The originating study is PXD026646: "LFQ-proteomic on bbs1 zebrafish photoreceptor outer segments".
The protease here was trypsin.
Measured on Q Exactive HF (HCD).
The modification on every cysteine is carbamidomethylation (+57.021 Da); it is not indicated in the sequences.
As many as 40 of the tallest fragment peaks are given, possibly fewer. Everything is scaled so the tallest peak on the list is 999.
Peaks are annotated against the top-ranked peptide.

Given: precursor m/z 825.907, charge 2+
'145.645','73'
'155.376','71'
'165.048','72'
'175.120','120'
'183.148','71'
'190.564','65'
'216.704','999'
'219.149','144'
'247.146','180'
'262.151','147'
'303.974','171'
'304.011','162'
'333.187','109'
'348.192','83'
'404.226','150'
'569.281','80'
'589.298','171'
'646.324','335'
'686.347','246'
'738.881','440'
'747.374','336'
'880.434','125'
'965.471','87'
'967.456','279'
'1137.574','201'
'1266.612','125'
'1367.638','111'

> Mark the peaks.
175.120 is y1; 589.298 is y5; 686.347 is y6; 880.434 is y8; 967.456 is y9; 1137.574 is y11; 569.281 is y11++; 1266.612 is y12; 738.881 is y14++; 965.471 is b10

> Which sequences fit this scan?
* SSPIEGLSGHPDDIAR	firm, 99%

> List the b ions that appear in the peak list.
b10.

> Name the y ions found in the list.
y1, y5, y6, y8, y9, y11, y12 and y14.

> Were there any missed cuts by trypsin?
None.

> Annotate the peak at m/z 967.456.
The annotation at m/z 967.456 is y9, which stands for the last 9 residues (SGHPDDIAR), charge 1+.